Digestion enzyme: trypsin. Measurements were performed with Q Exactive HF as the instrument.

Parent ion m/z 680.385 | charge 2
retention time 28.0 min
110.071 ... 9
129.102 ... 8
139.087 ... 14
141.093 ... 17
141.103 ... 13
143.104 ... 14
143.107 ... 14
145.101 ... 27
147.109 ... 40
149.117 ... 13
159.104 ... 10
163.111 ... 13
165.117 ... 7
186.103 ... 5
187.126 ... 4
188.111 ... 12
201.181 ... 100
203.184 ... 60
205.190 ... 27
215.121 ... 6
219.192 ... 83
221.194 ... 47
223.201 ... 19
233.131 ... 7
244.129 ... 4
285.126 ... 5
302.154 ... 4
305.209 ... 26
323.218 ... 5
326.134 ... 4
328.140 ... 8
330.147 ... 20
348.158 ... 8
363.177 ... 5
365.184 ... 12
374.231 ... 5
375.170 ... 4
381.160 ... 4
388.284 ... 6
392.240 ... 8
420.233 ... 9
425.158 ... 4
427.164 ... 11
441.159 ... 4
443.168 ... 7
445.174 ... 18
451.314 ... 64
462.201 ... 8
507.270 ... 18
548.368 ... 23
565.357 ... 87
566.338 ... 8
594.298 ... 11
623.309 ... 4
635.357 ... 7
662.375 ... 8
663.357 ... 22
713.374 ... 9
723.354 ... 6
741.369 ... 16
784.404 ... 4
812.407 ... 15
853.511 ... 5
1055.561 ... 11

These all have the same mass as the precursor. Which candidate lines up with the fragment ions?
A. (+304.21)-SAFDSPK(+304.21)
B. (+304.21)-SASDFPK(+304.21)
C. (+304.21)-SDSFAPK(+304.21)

C; (+304.21)-SDSFAPK(+304.21). b and y ions with a match: 4 for A, 4 for B and 8 for C.

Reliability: almost certain
Peak annotations: intact tag at 305.209 | b1 at 392.240 | y1 at 451.314 | b2 at 507.270 | y2 at 548.368 | b3 at 594.298 | a4 at 713.374 | b4-H2O at 723.354 | b4 at 741.369 | b5 at 812.407 | y5 at 853.511